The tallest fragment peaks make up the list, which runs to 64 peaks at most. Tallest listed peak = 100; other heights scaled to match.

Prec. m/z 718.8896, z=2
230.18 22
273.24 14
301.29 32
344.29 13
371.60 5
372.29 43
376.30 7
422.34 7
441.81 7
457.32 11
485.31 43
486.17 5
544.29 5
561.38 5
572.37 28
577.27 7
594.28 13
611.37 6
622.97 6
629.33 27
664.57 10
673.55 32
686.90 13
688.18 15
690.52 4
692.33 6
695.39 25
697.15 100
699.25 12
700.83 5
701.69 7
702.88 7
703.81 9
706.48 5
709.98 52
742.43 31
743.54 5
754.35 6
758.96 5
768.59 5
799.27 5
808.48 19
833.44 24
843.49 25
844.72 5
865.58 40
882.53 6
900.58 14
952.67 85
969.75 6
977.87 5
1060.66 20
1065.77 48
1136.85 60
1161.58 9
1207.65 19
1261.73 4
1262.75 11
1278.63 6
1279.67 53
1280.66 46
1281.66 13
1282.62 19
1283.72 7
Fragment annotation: 594.28 y5 | 695.39 y6 +T | 808.48 y7 +L | 865.58 y8 +G | 952.67 y9 +S | 1065.77 y10 +L | 1136.85 y11 +A | 301.29 b1 +[TMT6plex]-A | 372.29 b2 +A | 485.31 b3 +L | 572.37 b4 +S | 629.33 b5 +G | 742.43 b6 +L | 843.49 b7 +T | 900.58 b8 +G | 1060.66 b9 +C[Carbamidomethyl] | 1161.58 b10 +T | 1262.75 b11 +T | 577.27 y5-NH3 | 611.37 b5-H2O | 882.53 b8-H2O | 273.24 a1 | 344.29 a2 | 457.32 a3 | 544.29 a4 | 709.98 parent-H2O^2 | 486.17 b3+i | 743.54 b6+i
Ranked matches:
1. [TMT6plex]-AALSGLTGC[Carbamidomethyl]TTR [99%]
Monoisotopic mass: 1435.7656 Da
Share of listed intensity explained: 57%
Backbone bonds with an ion: 11 of 11
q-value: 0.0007
Protein match: IgGFc-binding protein (FCGBP, Q9Y6R7)
Protein positions: 5139-5150
Peptide ends: one end was not made by the enzyme
Residues the ladder does not order: none

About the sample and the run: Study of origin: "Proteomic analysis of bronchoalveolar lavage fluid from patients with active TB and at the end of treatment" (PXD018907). This one is from Homo sapiens. Conditions of this sample: material: bronchoalveolar lavage fluid supernatant; mixed groups: active TB pretreatment and end of treatment in one TMT set; extract: albumin and IgG depleted, C18 StageTip fractionated peptides; fraction: fraction 7. The enzyme used for digestion was trypsin. Spectra were acquired by CID fragmentation; the instrument was Orbitrap Fusion Lumos. The fragment scans are low resolution (about ±0.5 m/z).